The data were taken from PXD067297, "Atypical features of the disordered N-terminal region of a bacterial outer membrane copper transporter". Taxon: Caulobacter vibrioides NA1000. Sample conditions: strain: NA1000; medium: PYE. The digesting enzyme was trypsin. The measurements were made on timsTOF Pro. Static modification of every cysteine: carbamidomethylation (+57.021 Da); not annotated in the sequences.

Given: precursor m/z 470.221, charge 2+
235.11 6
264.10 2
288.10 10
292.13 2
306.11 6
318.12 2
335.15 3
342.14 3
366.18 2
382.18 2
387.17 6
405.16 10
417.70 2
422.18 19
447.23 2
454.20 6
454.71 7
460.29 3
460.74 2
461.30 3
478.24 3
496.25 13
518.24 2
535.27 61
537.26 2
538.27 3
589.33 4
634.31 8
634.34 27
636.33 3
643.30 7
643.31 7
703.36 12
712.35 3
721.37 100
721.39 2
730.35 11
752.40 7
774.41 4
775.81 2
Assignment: SMSVISCR [secure]
Mods: only the fixed ones | Molecular formula: C36H66N12O13S2 | Share of listed intensity explained: 68% | Bonds covered: 5 of 7 | Measured neutral mass: 938.427 Da | Order taken from the database: S1-M2, C7-R8
Identified fragments:
235.11 6 none
264.10 2 none
288.10 10 b3-18
292.13 2 none
306.11 6 b3
318.12 2 y2-17
335.15 3 y2
342.14 3 none
366.18 2 none
382.18 2 none
387.17 6 b4-18
405.16 10 y3-17
417.70 2 y7-18(2+)
422.18 19 y3
447.23 2 none
454.20 6 none
454.71 7 none
460.29 3 none
460.74 2 none
461.30 3 none
478.24 3 none
496.25 13 none
518.24 2 y4-17
535.27 61 y4
537.26 2 none
538.27 3 none
589.33 4 none
634.31 8 none
634.34 27 y5
636.33 3 none
643.30 7 none
643.31 7 none
703.36 12 y6-18
712.35 3 none
721.37 100 y6
721.39 2 none
730.35 11 none
752.40 7 none
774.41 4 none
775.81 2 none